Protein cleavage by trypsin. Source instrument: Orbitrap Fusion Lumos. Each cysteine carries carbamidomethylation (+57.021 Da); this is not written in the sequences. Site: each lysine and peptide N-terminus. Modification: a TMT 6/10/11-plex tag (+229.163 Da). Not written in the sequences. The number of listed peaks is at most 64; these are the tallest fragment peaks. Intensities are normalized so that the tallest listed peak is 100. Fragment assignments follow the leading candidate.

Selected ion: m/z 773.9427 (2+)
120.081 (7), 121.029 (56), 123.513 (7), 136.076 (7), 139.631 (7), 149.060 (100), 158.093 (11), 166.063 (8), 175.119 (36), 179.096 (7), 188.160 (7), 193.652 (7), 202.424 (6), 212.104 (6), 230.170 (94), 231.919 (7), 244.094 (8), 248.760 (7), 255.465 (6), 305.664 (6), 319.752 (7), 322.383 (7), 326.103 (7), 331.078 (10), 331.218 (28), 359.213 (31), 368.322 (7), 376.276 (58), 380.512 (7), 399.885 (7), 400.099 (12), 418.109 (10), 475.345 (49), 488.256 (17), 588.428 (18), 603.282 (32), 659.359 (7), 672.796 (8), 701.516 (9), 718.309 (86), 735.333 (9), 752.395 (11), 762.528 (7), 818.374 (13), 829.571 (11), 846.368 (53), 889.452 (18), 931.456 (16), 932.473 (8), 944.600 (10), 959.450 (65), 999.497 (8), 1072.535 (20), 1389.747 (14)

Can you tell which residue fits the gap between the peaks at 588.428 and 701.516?
Between the peaks lies a gap of 113.088, matching leucine or isoleucine (L/I), for which the residue mass is 113.084.

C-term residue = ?
Lysine, K.

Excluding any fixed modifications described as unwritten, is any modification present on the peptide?
Yes, it carries deamidation on N4.

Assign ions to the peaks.
- 230.170: tag ion
- 244.094: internal N(deam)Q
- 331.218: a1
- 359.213: b1
- 376.276: y1
- 475.345: y2
- 488.256: b2
- 588.428: y3
- 603.282: b3
- 701.516: y4
- 718.309: b4
- 818.374: a5
- 829.571: y5
- 846.368: b5
- 931.456: a6
- 944.600: y6
- 959.450: b6
- 1072.535: b7

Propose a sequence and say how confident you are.
EEDN(deam)QLIVK (99%)

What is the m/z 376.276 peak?
You are looking at y1 at m/z 376.276, which corresponds to the last residue (K), charge 1+.

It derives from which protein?
CD82 antigen (Cd82, P40237), residues 181 to 189.

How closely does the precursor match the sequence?
A theoretical m/z of 773.9401 puts the error at +3.4 ppm.

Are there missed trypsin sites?
No missed cleavages.